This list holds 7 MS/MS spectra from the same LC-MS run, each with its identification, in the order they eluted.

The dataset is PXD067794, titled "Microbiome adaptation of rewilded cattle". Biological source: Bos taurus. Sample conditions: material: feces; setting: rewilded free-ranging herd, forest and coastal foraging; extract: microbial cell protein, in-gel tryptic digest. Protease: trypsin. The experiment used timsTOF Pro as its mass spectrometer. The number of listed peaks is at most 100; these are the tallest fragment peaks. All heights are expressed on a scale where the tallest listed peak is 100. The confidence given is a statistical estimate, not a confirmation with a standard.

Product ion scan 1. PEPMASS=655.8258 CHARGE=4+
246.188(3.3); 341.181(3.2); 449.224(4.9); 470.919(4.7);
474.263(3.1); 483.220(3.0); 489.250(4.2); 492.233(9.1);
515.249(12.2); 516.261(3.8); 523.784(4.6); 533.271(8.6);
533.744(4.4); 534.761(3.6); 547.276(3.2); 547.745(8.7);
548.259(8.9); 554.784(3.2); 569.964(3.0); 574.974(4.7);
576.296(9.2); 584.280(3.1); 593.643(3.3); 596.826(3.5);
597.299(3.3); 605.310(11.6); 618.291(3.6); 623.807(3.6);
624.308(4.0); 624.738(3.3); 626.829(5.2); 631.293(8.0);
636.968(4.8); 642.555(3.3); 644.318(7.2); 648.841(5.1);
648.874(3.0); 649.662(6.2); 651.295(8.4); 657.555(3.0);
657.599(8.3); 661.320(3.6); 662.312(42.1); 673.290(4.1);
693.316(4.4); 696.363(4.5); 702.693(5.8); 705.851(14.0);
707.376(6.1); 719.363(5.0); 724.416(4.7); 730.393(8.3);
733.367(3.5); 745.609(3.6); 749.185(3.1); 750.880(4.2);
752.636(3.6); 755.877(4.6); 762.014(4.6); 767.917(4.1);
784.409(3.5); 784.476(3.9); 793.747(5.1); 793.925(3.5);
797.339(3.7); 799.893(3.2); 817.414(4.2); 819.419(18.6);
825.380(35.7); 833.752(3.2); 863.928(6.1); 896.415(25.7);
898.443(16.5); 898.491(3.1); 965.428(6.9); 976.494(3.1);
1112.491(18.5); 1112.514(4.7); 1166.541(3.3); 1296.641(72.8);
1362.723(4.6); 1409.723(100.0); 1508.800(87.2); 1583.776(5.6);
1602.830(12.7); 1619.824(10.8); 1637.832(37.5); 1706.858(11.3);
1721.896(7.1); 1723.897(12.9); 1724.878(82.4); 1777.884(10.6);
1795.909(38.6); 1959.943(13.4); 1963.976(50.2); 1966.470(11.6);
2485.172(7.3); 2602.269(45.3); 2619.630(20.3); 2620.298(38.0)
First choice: KDAEAFYASEVLSTNFKDSEAAVK
Assignment confidence: 90%
Calculated monoisotopic mass: 2619.2704 Da
Explained intensity: 60%
Cleavages seen: 11 of 23
Residues whose order the peaks leave open: K1-A5, N15-K17, D18-K24
Ion assignments:
* 483.220 = b9-H2O++
* 489.250 = y9-NH3++
* 492.233 = b9++
* 515.249 = b5
* 547.745 = b10-H2O++
* 554.784 = y10++
* 605.310 = y11++
* 662.312 = b6
* 696.363 = y13-H2O++
* 702.693 = y19+++
* 719.363 = y7
* 819.419 = y15++
* 825.380 = b7
* 896.415 = b8
* 898.443 = y17++
* 965.428 = b9-H2O
* 976.494 = y9-H2O
* 1112.491 = b10
* 1296.641 = y12
* 1409.723 = y13
* 1508.800 = y14
* 1619.824 = y15-H2O
* 1637.832 = y15
* 1706.858 = y16-H2O
* 1724.878 = y16
* 1777.884 = y17-H2O
* 1795.909 = y17
* 2620.298 = precursor

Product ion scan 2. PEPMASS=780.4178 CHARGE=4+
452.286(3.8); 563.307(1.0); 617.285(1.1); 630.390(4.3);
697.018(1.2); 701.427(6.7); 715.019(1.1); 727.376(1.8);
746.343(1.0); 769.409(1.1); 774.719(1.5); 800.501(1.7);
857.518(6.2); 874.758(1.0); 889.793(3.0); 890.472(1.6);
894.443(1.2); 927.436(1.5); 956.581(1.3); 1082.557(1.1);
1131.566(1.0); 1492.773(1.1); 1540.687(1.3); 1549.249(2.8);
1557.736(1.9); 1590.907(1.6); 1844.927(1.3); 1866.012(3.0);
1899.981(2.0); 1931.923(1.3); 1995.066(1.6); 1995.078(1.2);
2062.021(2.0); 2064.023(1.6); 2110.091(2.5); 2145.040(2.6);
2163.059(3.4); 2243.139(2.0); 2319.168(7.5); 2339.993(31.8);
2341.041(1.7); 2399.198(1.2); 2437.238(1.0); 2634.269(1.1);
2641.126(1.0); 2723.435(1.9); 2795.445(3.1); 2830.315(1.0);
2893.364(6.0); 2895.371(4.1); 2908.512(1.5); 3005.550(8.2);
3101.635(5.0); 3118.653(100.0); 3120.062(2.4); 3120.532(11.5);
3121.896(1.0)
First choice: IPLQPNFQADQFQGKWYTVGVAGNAIKK
Assignment confidence: 90%
Calculated monoisotopic mass: 3117.6400 Da
Explained intensity: 60%
Cleavages seen: 12 of 27
Protein match: Lipocalin 2 (LCN2, E1B6Z6)
Protein positions: 53-80
Residues whose order the peaks leave open: P5-A9, Q11-Y17, G23-K28
Ion assignments:
* 452.286 = b4
* 630.390 = y6
* 701.427 = y7
* 800.501 = y8
* 857.518 = y9
* 889.793 = y24+++
* 956.581 = y10
* 1082.557 = y20-NH3++
* 1131.566 = b19++
* 1995.078 = y18
* 2062.021 = b17
* 2110.091 = y19
* 2145.040 = b18-H2O
* 2163.059 = b18
* 2319.168 = b20
* 2795.445 = y25
* 2908.512 = y26
* 3005.550 = y27
* 3118.653 = precursor

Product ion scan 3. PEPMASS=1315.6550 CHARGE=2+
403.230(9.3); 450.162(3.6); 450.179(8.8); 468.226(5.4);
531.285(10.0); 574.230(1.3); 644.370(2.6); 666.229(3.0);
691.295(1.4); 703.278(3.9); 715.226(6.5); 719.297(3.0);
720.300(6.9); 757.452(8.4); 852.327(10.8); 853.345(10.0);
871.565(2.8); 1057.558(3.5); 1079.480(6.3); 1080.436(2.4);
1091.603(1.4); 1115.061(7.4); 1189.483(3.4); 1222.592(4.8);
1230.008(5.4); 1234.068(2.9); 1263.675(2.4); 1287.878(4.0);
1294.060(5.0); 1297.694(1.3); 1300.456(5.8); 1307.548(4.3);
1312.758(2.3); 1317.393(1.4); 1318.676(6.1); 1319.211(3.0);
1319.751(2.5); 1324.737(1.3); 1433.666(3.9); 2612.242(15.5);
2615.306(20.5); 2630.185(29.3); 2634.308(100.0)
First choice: SVSENGYDPQQNLNDVLLLQLDR
Assignment confidence: 90%
Calculated monoisotopic mass: 2629.2984 Da
Explained intensity: 15%
Cleavages seen: 7 of 22
Protein match: Azurocidin (AZU1, A0AAA9RU90)
Protein positions: 306-328
Residues whose order the peaks leave open: S1-V2, S3-N5, G6-D8, P9-L17, L21-R23
Ion assignments:
* 403.230 = y3
* 531.285 = y4
* 644.370 = y5
* 719.297 = b7-H2O
* 757.452 = y6
* 852.327 = b8
* 1057.558 = y18++
* 1222.592 = y21++

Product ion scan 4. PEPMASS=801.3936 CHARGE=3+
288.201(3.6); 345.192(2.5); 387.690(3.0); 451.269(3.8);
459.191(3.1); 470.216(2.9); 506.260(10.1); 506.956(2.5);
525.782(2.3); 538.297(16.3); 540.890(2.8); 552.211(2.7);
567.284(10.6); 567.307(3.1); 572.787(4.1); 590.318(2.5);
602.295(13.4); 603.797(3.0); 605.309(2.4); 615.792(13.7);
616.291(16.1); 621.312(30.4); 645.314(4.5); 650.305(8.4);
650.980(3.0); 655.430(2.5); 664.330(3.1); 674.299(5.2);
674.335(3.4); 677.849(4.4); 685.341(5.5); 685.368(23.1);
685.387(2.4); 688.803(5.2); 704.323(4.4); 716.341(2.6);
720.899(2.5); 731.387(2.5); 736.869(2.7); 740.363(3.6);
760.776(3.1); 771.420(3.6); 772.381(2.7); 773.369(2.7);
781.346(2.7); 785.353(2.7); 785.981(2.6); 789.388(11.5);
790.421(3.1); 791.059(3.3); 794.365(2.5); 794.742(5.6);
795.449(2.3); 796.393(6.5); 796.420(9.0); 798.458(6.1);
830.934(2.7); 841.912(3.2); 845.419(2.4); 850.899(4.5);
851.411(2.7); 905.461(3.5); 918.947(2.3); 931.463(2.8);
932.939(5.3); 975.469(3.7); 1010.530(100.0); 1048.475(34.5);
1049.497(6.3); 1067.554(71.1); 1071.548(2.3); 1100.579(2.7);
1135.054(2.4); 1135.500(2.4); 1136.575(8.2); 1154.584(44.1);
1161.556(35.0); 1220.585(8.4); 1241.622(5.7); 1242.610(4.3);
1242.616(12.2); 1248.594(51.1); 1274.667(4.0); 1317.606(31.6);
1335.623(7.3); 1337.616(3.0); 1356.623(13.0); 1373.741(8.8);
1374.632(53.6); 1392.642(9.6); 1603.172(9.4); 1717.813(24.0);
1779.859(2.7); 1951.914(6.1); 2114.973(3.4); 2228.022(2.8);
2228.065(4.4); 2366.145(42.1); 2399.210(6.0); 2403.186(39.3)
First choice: SLLHGDFYDLSSGPDLFSYIR
Assignment confidence: 99%
Calculated monoisotopic mass: 2401.1590 Da
Explained intensity: 61%
Cleavages seen: 14 of 20
Protein match: SLC3A2 protein (SLC3A2, Q08DL0)
Protein positions: 477-497
Residues whose order the peaks leave open: L2-H4, G5-D6, F7-D9, P14-D15
Ion assignments:
* 288.201 = y2
* 451.269 = b4
* 538.297 = y4
* 605.309 = b6-H2O
* 615.792 = b11-H2O++
* 616.291 = b11-H2O++ isotope
* 621.312 = y11++
* 677.849 = y12++
* 685.368 = y5
* 772.381 = y20+++
* 798.458 = y6
* 932.939 = b17++
* 1010.530 = y8
* 1048.475 = b9
* 1067.554 = y9
* 1136.575 = y10-H2O
* 1154.584 = y10
* 1161.556 = b10
* 1241.622 = y11
* 1248.594 = b11
* 1317.606 = b12-H2O
* 1335.623 = b12
* 1374.632 = b13-H2O
* 1392.642 = b13
* 1717.813 = b16
* 1779.859 = y15
* 1951.914 = b18
* 2114.973 = b19
* 2228.065 = b20

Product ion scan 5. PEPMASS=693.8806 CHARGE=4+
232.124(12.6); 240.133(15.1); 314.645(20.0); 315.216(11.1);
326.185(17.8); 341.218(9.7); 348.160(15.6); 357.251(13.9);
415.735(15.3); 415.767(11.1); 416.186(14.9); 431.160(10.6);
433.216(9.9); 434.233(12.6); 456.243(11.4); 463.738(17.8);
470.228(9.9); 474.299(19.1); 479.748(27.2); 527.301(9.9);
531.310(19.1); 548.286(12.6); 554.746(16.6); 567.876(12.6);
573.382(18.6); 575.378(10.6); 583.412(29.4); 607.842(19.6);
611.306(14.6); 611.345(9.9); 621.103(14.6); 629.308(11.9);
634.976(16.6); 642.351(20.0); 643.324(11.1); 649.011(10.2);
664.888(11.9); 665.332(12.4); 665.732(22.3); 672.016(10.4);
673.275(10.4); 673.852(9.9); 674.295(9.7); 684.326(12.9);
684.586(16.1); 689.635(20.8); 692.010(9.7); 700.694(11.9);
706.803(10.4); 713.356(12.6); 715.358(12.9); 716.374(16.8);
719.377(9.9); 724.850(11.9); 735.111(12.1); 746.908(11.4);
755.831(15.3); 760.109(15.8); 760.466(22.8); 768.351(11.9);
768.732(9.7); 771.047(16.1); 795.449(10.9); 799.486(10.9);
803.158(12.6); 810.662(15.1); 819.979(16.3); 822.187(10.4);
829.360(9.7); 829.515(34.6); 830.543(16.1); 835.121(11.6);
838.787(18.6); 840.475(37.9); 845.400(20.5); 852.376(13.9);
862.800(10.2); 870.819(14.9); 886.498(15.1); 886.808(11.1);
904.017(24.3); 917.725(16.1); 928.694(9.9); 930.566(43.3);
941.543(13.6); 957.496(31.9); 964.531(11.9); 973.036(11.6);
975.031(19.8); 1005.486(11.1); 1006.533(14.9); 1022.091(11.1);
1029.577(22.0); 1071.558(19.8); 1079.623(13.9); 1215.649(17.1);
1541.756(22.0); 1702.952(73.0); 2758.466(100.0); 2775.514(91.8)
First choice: VAESTQVLELPFKGDDITM(ox)VLILPK
Assignment confidence: 90%
Calculated monoisotopic mass: 2771.5031 Da
Explained intensity: 18%
Cleavages seen: 8 of 24
Protein match: Antithrombin-III (SERPINC1, P41361)
Protein positions: 296-320
Residues whose order the peaks leave open: V1-V7, P11-I17, M19-V20, L23-K25
Ion assignments:
* 357.251 = y3
* 470.228 = b5-H2O
* 583.412 = y5
* 689.635 = precursor-NH3++++
* 715.358 = b7
* 829.515 = y7
* 930.566 = y8
* 957.496 = b9
* 964.531 = y17-NH3++
* 973.036 = y17++
* 1029.577 = y18++
* 1702.952 = y15

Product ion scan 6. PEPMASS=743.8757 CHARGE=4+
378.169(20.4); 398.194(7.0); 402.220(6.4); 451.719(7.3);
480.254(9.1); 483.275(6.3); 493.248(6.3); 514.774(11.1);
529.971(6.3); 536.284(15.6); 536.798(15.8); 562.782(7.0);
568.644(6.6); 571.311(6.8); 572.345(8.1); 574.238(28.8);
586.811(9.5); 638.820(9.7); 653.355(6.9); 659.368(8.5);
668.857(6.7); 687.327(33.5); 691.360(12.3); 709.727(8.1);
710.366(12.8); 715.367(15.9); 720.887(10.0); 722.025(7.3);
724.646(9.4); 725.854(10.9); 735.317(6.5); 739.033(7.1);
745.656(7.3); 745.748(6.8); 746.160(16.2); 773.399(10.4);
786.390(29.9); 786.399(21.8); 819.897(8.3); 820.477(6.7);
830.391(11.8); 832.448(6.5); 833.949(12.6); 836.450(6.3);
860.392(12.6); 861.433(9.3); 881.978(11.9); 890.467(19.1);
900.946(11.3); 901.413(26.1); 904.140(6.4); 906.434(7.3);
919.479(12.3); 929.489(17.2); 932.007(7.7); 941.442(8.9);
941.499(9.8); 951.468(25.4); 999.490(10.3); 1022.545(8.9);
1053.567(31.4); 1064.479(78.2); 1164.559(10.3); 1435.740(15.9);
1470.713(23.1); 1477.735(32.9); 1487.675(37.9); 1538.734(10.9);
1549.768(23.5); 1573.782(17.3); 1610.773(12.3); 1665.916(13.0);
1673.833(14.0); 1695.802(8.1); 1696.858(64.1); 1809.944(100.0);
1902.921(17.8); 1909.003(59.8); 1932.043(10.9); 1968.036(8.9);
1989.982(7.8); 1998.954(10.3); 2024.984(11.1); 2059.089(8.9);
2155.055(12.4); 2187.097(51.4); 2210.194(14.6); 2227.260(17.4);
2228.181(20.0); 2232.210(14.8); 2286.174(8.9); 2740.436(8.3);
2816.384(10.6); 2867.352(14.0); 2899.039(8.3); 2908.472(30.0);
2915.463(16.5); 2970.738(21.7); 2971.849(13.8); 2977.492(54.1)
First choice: RPWFAGDKLTYVDFLVYDVLDM(ox)HR
Assignment confidence: 99%
Calculated monoisotopic mass: 2971.4691 Da
Explained intensity: 43%
Cleavages seen: 14 of 23
Residues whose order the peaks leave open: P2-G6, K8-L9, Y11-V12, D21-R24
Ion assignments:
* 378.169 = int YVD
* 536.284 = b9++
* 574.238 = y4
* 586.811 = b10++
* 638.820 = y10++
* 687.327 = y5
* 691.360 = b17+++
* 715.367 = b6
* 786.390 = y6
* 830.391 = b7
* 900.946 = y14++
* 901.413 = y7
* 951.468 = y15++
* 999.490 = y16-NH3++
* 1053.567 = b9-H2O
* 1064.479 = y8
* 1538.734 = y12
* 1549.768 = b13
* 1696.858 = b14
* 1809.944 = b15
* 1909.003 = b16
* 2187.097 = b18
* 2286.174 = b19
* 2816.384 = y23

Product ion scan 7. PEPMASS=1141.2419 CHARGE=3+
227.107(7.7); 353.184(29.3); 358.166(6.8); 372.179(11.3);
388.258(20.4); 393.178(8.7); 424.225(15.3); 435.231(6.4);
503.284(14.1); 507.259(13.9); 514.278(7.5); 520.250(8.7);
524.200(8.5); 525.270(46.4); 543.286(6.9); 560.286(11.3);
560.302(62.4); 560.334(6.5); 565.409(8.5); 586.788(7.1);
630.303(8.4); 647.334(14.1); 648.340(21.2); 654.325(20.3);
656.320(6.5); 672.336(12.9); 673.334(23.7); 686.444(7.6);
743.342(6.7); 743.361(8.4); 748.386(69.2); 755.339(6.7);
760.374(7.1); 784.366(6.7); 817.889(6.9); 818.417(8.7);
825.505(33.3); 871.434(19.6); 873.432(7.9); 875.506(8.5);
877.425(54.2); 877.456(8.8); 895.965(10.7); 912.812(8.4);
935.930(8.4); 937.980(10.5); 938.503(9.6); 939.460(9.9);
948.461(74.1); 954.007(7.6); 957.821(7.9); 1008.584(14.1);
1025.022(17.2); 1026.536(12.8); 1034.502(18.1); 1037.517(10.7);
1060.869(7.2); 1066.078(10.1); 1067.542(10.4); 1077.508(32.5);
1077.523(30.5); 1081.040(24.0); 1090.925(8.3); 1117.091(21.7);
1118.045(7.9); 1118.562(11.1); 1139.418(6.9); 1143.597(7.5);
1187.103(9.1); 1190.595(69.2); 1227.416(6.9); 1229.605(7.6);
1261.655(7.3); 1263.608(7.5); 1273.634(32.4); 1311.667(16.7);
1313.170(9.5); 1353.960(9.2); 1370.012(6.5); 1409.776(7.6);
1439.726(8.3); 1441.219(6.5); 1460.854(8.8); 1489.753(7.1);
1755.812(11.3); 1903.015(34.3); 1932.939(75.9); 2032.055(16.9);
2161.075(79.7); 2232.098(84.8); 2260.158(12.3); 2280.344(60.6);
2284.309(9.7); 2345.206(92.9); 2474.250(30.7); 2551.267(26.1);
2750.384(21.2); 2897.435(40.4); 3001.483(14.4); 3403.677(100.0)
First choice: (pyro)-QLQATFQAYQTLIGKDIEEAIEAETSGDLQK
Assignment confidence: 99%
Calculated monoisotopic mass: 3420.6937 Da
Explained intensity: 60%
Cleavages seen: 22 of 30
Residues whose order the peaks leave open: Q1-Q3, G14-I17, L29-K31
Ion assignments:
* 353.184 = b3
* 372.179 = int IEE
* 388.258 = y3
* 393.178 = int YQT
* 424.225 = b4
* 503.284 = y4
* 507.259 = b5-H2O
* 525.270 = b5
* 543.286 = y5-NH3
* 560.302 = y5
* 586.788 = y11-H2O++
* 630.303 = y6-NH3
* 647.334 = y6
* 654.325 = b6-H2O
* 672.336 = b6
* 748.386 = y7
* 760.374 = y14++
* 871.434 = b8
* 877.425 = y8
* 948.461 = y9
* 1034.502 = b9
* 1077.508 = y10
* 1081.040 = b19++
* 1190.595 = y11
* 1263.608 = b11
* 1311.667 = y24++
* 1489.753 = b13
* 1903.015 = b17
* 1932.939 = y18
* 2032.055 = b18
* 2161.075 = b19
* 2232.098 = b20
* 2260.158 = y21
* 2345.206 = b21
* 2474.250 = b22
* 2551.267 = y23
* 2750.384 = y25
* 2897.435 = y26